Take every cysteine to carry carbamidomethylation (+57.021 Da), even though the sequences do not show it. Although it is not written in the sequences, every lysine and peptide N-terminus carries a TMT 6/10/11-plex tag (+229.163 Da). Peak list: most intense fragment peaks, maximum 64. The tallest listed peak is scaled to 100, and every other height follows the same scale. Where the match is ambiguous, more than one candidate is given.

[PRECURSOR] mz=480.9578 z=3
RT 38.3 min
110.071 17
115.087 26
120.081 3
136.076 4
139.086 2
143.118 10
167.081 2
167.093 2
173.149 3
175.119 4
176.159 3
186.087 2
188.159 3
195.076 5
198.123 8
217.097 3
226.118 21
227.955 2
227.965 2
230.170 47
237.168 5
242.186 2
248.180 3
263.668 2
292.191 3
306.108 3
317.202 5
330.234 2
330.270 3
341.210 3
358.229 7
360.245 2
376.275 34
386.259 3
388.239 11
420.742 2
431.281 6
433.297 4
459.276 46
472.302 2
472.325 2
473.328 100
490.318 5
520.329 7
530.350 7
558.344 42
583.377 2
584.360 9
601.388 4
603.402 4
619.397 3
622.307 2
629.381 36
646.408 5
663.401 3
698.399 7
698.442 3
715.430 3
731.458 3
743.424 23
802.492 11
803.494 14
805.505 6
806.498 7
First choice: SAAVANPQPK (0.99)
Monoisotopic mass: 1439.8502 Da; Error: +0.9 ppm; From protein: acetyl-CoA C-acyltransferase (Mtpbeta, O77466); Residues whose order the peaks leave open: none
Peak assignments:
110.071 17 <n/a>
115.087 26 <n/a>
120.081 3 <n/a>
136.076 4 <n/a>
139.086 2 <n/a>
143.118 10 <n/a>
167.081 2 <n/a>
167.093 2 <n/a>
173.149 3 <n/a>
175.119 4 <n/a>
176.159 3 <n/a>
186.087 2 <internal-AN>
188.159 3 <n/a>
195.076 5 <n/a>
198.123 8 <internal-PQ-CO>
217.097 3 <n/a>
226.118 21 <internal-PQ>
227.955 2 <n/a>
227.965 2 <n/a>
230.170 47 <intact tag>
237.168 5 <y2^2>
242.186 2 <n/a>
248.180 3 <n/a>
263.668 2 <n/a>
292.191 3 <n/a>
306.108 3 <n/a>
317.202 5 <b1>
330.234 2 <n/a>
330.270 3 <n/a>
341.210 3 <y4-NH3^2>
358.229 7 <n/a>
360.245 2 <a2>
376.275 34 <y1>
386.259 3 <n/a>
388.239 11 <b2>
420.742 2 <n/a>
431.281 6 <a3>
433.297 4 <n/a>
459.276 46 <b3>
472.302 2 <n/a>
472.325 2 <n/a>
473.328 100 <y2>
490.318 5 <n/a>
520.329 7 <n/a>
530.350 7 <a4>
558.344 42 <b4>
583.377 2 <y3-H2O>
584.360 9 <y3-NH3>
601.388 4 <y3>
603.402 4 <n/a>
619.397 3 <n/a>
622.307 2 <n/a>
629.381 36 <b5>
646.408 5 <n/a>
663.401 3 <n/a>
698.399 7 <n/a>
698.442 3 <y4>
715.430 3 <a6>
731.458 3 <n/a>
743.424 23 <b6>
802.492 11 <n/a>
803.494 14 <n/a>
805.505 6 <n/a>
806.498 7 <n/a>

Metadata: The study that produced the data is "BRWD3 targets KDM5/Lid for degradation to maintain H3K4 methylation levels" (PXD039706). The analysed material came from Drosophila melanogaster. Proteolysis was carried out with trypsin. Fragmentation by HCD; spectra measured on Orbitrap Fusion.